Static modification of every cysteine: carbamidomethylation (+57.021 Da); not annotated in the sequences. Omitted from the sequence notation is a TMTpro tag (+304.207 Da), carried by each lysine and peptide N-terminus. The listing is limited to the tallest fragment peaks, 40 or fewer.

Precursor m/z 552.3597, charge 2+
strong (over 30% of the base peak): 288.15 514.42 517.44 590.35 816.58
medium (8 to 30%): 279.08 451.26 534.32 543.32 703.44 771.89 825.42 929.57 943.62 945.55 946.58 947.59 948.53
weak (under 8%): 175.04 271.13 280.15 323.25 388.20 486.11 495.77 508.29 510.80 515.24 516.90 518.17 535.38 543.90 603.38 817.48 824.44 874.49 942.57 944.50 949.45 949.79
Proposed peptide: AVDLLLR 0.95
Mass error: +1.2 ppm; Explained intensity: 55%; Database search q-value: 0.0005; Protein match: Probable helicase HelY (KY5_1432c, A0A291Q3V7); Location: 921-927; Precursor neutral mass: 1102.705 Da; Order taken from the database: A1-D3
Peak identities: {"816.58": "b(5)", "514.42": "y(4)", "288.15": "y(2)", "590.35": "b(3)", "543.32": "p-H2O 2+", "929.57": "b(6)", "703.44": "b(4)", "175.04": "y(1)", "271.13": "y(2)-NH3", "515.24": "y(4) isotope", "817.48": "b(5) isotope"}

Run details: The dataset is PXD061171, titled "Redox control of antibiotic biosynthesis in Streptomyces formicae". The origin of the sample is Streptomyces formicae. Experimental condition: material: whole-cell biomass; medium: SFM agar; time: 5 days growth. Peptides were generated by digestion with trypsin. Fragmentation was carried out by CID, with Orbitrap Eclipse as the instrument. Expect fragment mass errors of up to 0.5 m/z.